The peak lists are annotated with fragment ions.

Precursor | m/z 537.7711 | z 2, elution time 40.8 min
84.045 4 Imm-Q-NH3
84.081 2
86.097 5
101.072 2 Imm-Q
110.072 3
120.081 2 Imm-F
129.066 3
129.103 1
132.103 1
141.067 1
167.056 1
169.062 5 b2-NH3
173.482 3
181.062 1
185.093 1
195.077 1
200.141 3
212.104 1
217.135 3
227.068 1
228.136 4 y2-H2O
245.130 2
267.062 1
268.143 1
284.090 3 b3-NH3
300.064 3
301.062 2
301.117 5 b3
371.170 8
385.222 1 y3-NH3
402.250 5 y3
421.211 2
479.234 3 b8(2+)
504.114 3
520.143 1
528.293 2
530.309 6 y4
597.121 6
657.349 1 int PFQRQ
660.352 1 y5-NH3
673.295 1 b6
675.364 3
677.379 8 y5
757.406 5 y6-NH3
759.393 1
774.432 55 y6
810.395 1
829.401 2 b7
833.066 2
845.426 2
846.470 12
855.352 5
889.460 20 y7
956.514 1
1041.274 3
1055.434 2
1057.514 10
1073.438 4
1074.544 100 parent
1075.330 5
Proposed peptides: {"GQDPFQRQV": "99%"}
Monoisotopic mass: 1073.5254 Da
Mass error: +2.1 ppm
Intensity explained: 68%
Bonds covered: 7 of 8
Protein: Ubiquitin carboxyl-terminal hydrolase 38 (USP38, Q8NB14)
Protein's organism: Homo sapiens
Observed mass: 1073.528 Da
Order taken from the database: G1-Q2

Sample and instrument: Sample species: Homo sapiens. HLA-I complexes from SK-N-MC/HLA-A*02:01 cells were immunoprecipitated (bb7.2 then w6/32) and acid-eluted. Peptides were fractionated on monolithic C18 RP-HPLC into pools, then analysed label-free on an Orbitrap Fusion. Conditions of this sample: run type: fraction series; strain: SK-N-MC expressing HLA-A*02:01; material: cells; health: Ewing sarcoma; treatment: untreated; extract: HLA class I peptides (bb7.2 immunoprecipitation); fraction: 5. Undigested sample; no protease applied. Tandem mass spectra were obtained on Orbitrap Fusion.